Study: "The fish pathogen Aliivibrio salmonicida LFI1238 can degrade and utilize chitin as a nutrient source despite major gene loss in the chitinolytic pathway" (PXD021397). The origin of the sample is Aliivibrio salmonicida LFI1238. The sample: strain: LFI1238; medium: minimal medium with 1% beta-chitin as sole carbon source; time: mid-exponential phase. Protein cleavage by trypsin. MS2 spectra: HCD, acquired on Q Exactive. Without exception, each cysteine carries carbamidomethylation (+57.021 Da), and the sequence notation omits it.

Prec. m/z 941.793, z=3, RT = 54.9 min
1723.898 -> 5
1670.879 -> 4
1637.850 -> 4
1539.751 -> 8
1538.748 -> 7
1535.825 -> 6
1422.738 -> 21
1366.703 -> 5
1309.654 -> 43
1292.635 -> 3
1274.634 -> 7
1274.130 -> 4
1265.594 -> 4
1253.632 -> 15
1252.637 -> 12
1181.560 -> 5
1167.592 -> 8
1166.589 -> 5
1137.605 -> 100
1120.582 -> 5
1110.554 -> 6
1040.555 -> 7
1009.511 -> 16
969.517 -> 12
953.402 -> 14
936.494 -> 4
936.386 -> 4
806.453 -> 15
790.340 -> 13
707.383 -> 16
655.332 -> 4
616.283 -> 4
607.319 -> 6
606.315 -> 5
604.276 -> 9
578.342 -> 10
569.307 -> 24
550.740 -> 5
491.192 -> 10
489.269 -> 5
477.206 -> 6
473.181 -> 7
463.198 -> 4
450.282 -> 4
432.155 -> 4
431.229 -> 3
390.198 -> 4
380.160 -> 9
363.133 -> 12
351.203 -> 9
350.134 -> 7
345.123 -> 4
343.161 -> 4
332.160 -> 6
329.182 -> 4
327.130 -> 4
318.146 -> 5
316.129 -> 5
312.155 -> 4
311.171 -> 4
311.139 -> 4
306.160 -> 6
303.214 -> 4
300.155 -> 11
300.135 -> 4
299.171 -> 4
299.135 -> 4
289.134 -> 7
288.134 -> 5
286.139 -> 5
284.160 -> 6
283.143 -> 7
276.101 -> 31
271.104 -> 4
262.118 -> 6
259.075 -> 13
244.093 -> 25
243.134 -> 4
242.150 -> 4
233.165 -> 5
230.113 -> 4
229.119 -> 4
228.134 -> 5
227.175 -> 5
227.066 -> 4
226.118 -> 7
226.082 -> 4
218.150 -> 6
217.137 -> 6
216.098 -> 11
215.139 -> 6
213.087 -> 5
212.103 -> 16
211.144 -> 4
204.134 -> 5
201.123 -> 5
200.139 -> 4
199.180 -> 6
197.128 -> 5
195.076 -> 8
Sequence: M(+15.99)QSQLGEYFSTLLGDPAYVEQFRK
Reliability: near certain
Close rivals: none found
Mods: oxidation on M1
Molecular formula: C127H191N31O40S
Bonds covered: 19 of 23
Protein's organism: Aliivibrio salmonicida
Precursor neutral mass: 2822.357 Da
Order not fixed by the main ion series: M1-Q2, G6-E7, S10-T11, R23-K24
Interpreted peaks:
ion	m/z
y2	303.21
y3	450.28
y4	578.34
y5	707.38
y6	806.45
y7	969.52
y8	1040.56
y9	1137.61
y9++	569.31
y10	1252.64
y11	1309.65
y11++	655.33
y12	1422.74
y13	1535.83
y15	1723.90
y19++	1110.55
y22++	1274.63
b2	276.10
b3	363.13
b4	491.19
b5	604.28
b7	790.34
b8	953.40
y9-NH3	1120.58
y11-NH3	1292.64
b2-CH4SO	212.10
b2-NH3	259.08
b3-CH4SO	299.14
b3-H2O	345.12
b4-H2O	473.18
b8-NH3	936.39
a4	463.20
TL-H2O internal	197.13
LL-CO internal	199.18
VE-CO internal	201.12
DP internal	213.09
TL internal	215.14
QS internal	216.10
LL internal	227.18
VE internal	229.12
QL internal	242.15
YF-CO internal	283.14
LGD internal	286.14
QLG internal	299.17
LGE internal	300.16
YF internal	311.14
SQL-H2O internal	311.17
SQL internal	329.18
PAY internal	332.16
GEY internal	350.13
PAYV internal	431.23
y10 isotope	1253.63